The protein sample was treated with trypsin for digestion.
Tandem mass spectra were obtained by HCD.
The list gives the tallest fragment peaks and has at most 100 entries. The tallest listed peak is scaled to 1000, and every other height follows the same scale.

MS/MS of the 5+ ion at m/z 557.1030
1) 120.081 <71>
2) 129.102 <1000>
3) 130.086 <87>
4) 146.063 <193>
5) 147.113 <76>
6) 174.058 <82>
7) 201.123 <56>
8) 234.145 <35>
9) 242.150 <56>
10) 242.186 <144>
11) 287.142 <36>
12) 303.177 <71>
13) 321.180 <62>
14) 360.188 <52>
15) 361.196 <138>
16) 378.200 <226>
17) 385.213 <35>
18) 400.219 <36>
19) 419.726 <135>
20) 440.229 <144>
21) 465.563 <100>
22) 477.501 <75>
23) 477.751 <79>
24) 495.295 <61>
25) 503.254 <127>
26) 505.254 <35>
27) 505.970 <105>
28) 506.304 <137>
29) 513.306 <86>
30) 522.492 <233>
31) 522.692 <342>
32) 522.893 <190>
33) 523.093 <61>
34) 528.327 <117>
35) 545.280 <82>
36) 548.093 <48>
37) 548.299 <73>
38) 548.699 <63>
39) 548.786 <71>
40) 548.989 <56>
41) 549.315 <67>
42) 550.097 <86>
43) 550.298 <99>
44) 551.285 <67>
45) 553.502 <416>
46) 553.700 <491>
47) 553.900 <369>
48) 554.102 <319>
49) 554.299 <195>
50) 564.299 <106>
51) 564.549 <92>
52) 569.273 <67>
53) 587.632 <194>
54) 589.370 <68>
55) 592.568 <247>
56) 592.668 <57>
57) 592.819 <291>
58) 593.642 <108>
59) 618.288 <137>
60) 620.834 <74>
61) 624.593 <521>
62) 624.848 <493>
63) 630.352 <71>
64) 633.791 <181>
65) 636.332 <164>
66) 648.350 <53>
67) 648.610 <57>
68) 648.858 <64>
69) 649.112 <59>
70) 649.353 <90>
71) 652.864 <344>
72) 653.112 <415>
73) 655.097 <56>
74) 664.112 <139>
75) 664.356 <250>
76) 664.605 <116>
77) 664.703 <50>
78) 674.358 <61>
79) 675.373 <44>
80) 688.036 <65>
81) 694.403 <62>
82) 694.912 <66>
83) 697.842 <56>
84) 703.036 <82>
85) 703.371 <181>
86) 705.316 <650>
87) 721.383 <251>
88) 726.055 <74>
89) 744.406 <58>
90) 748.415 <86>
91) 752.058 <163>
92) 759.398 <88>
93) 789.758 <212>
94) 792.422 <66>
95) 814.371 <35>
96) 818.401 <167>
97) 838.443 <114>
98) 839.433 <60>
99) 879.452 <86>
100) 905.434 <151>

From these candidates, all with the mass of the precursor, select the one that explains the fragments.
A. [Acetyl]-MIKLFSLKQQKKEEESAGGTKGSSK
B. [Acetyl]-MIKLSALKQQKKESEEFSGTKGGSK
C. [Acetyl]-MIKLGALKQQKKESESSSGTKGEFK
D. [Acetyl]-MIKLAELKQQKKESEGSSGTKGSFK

Best fit: A

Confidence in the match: 0.99
Assignments: 147.113 y1, 234.145 y2, 321.180 y3, 378.200 y4, 664.356 y7, 721.383 y8, 361.196 y8^2+, 792.422 y9, 879.452 y10, 440.229 y10^2+, 569.273 y12^2+, 633.791 y13^2+, 697.842 y14^2+, 465.563 y14^3+, 593.642 y17^3+, 636.332 y18^3+, 703.036 y20^3+, 752.058 y21^3+, 789.758 y22^3+, 522.492 y24^5+, 174.058 b1, 287.142 b2, 528.327 b4, 694.403 b11^2+, 505.970 b12^3+, 548.989 b13^3+, 759.398 b20^3+, 129.102 y1-H2O, 130.086 y1-NH3, 360.188 y4-H2O, 703.371 y8-H2O, 744.406 b6-H2O, 146.063 a1, 553.502 precursor-H2O^5+, 553.700 precursor-NH3^5+, 120.081 immonium F, 506.304 b12^3+ isotope, 522.692 y24^5+ isotope, 522.893 y24^5+ 2nd isotope, 523.093 y24^5+ 3rd isotope, 553.900 precursor-NH3^5+ isotope, 554.102 precursor-NH3^5+ 2nd isotope, 554.299 precursor-NH3^5+ 3rd isotope